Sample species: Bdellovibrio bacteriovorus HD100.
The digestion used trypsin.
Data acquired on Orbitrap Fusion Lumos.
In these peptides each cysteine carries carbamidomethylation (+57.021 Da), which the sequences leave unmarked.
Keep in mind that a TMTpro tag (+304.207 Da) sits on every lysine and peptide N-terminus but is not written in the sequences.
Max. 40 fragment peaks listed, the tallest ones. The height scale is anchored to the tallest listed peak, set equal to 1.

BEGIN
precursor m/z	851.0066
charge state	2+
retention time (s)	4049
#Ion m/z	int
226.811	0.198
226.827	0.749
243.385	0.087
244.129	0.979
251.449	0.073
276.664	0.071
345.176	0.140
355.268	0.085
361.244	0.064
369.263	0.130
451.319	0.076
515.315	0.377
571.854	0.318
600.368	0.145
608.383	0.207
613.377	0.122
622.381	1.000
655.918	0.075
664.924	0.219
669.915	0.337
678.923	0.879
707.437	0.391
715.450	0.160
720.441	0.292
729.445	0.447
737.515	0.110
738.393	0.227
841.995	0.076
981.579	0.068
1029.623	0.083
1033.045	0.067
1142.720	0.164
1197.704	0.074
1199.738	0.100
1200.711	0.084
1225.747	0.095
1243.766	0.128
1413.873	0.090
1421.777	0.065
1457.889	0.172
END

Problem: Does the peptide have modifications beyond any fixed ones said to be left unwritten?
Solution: Negative.

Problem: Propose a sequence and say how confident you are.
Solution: KYELTLTPQ
Estimated probability: 99%

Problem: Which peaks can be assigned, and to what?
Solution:
m/z 244.129: y2
m/z 345.176: y3
m/z 737.515: b1
m/z 1029.623: b3
m/z 1142.720: b4
m/z 571.854: b4(2+)
m/z 1243.766: b5
m/z 622.381: b5(2+)
m/z 678.923: b6(2+)
m/z 1457.889: b7
m/z 729.445: b7(2+)
m/z 1225.747: b5-H2O
m/z 613.377: b5-H2O(2+)
m/z 669.915: b6-H2O(2+)
m/z 720.441: b7-H2O(2+)
m/z 841.995: parent-H2O(2+)

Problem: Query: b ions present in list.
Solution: b1, b3, b4, b5, b6 and b7.

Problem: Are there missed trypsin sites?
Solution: 1 left uncut: after K1.